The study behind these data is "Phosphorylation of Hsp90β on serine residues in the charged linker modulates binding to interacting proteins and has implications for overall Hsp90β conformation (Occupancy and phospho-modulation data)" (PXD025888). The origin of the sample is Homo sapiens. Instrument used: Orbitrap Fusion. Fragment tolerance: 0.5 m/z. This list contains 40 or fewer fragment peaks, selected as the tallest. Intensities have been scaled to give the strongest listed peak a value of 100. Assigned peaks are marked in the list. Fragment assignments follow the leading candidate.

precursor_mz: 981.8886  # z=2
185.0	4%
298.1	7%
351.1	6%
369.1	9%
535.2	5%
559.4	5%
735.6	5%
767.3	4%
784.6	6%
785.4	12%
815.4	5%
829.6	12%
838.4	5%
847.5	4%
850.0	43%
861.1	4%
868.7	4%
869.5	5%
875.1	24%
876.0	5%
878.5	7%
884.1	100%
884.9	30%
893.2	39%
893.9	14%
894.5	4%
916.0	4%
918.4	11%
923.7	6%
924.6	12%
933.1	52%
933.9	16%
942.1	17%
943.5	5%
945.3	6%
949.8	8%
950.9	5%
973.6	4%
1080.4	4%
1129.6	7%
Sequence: no confident match
Precursor neutral mass: 1961.763 Da